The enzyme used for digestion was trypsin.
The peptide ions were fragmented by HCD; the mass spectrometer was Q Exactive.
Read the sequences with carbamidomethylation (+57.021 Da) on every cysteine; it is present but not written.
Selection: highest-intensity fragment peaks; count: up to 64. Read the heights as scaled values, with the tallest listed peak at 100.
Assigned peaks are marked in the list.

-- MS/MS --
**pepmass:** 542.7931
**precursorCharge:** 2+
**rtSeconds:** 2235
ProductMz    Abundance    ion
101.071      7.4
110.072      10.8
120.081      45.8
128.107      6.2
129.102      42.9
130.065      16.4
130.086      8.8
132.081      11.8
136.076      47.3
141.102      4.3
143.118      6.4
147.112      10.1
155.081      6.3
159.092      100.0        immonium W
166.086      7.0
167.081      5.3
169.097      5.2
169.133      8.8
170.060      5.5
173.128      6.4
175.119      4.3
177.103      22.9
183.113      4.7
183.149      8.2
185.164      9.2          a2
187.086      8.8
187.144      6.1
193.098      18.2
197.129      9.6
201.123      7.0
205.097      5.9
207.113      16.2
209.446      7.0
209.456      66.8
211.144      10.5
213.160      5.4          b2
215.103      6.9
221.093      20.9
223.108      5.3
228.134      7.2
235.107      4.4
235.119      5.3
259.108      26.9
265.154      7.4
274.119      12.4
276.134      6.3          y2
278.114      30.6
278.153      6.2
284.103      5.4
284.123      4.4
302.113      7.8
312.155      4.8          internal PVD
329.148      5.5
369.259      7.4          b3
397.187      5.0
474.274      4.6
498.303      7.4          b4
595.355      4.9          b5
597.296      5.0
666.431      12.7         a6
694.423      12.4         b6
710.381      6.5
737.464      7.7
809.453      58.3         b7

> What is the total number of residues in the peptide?
9 residues long.

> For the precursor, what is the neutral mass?
Mass (neutral) 1083.572 Da, computed as (m/z − 1.00728) × 2.

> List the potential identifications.
VLREPVDWA
Probability correct: 99%